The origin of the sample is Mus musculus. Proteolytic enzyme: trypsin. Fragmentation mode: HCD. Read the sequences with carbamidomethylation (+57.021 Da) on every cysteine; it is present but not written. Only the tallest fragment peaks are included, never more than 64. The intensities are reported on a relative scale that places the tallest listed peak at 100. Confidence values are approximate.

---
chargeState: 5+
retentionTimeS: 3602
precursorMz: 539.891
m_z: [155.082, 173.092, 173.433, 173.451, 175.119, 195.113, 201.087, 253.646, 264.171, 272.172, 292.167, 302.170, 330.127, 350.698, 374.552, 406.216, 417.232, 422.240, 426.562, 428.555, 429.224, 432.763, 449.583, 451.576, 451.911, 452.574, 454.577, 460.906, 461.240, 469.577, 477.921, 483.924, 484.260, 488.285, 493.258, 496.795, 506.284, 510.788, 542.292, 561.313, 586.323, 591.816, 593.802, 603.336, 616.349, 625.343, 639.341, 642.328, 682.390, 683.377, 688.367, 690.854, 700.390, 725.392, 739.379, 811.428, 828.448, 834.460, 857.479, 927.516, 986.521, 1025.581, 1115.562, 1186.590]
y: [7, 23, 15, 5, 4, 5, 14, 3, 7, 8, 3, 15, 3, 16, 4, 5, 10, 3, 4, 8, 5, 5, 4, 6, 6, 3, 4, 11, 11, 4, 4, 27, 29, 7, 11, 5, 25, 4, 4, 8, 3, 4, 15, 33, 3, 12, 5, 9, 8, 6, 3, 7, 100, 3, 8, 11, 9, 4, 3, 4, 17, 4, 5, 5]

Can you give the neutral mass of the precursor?
Taking the proton mass 1.00728 off the m/z and then multiplying by 5 gives 2694.419 Da.

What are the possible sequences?
AEEQGAPRPLHPPPPPPVQPPPHPR (confident, 99%)

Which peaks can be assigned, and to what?
- 700.390: y(6)
- 603.336: y(5)
- 506.284: y(4)
- 173.092: a(2)
- 350.698: y(6)^2
- 593.802: b(11)^2
- 302.170: y(5)^2
- 201.087: b(2)
- 811.428: y(7)-NH3
- 460.906: b(13)^3
- 461.240: b(13)^3 isotope
- 493.258: b(14)^3
- 828.448: y(7)
- 642.328: b(12)^2
- 739.379: b(14)^2
- 428.555: b(12)^3
- 272.172: y(2)
- 561.313: y(10)^2
- 690.854: b(13)^2
- 488.285: internal PPPPV
- 429.224: internal HPPP
- 195.113: internal PP
- 1186.590: b(11)
- 406.216: y(7)-NH3^2
- 927.516: y(8)
- 175.119: y(1)
- 253.646: y(4)^2
- 422.240: internal PPVQ
- 330.127: b(3)
- 292.167: internal PPP
- 616.349: internal PPPPVQ

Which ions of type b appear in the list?
b2, b3, b11, b12, b13 and b14.

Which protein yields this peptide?
Apoptotic chromatin condensation inducer in the nucleus (Acin1, Q9JIX8), residues 1107 to 1131.